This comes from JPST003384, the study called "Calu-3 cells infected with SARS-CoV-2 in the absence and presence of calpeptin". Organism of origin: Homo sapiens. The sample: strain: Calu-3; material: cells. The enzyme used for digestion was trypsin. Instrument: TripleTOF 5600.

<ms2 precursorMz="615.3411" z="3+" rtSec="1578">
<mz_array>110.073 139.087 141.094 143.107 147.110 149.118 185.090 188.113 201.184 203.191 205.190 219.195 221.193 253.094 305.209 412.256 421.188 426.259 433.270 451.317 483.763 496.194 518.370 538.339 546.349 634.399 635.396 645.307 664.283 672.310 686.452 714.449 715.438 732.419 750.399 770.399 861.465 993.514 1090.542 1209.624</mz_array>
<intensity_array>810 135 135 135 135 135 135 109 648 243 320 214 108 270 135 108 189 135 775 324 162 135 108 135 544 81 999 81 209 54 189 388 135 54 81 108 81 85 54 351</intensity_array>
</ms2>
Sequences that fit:
1. [iTRAQ8plex]-QLPAHDQDPSK[iTRAQ8plex], 0.99
Molecular formula: C66[13C]14H130N22[15N]2O25; Theoretical neutral mass: 1843.0049 Da; Mass error: -1.9 ppm; Backbone bonds with an ion: 7 of 10; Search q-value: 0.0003; Order taken from the database: P3-A4, Q7-D8, P9-S10
Labelled peaks: y(1) at 451.32 | y(3) at 635.40 | y(6) at 993.51 | b(1) at 433.27 | b(2) at 546.35 | b(4) at 714.45 | b(5)++ at 426.26 | b(6)++ at 483.76 | b(8) at 1209.62 | y(4)-H2O at 732.42 | y(5)-NH3 at 861.47 | a(2) at 518.37 | a(4) at 686.45 | int PS at 185.09 | int HD at 253.09 | imm H at 110.07